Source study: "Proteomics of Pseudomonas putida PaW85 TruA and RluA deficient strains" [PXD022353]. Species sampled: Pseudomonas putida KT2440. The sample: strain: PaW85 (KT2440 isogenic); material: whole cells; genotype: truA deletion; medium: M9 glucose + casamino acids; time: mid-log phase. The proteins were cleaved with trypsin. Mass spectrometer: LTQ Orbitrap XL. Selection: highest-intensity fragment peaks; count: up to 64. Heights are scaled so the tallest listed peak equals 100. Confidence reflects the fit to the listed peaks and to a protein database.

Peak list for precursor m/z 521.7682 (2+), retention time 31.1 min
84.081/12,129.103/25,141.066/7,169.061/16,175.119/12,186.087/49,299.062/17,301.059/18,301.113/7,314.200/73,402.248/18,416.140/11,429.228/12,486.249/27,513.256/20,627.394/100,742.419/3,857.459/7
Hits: {"ANDDPKLNR": "99%"}
PTMs: none; Theoretical neutral mass: 1041.5203 Da; Explained intensity: 83%; Source protein: Amidase family protein (PP_2932, Q88IR7); Location: 387-395; Observed mass: 1041.522 Da; Order taken from the database: P5-K6, L7-N8
Fragment matches:
627.394  y5
314.200  y5++
186.087  b2
486.249  y8++
513.256  precursor-NH3++
402.248  y3
169.061  b2-NH3
175.119  y1
429.228  y7++
84.081  immonium K-NH3
416.140  b4
301.113  b3
742.419  y6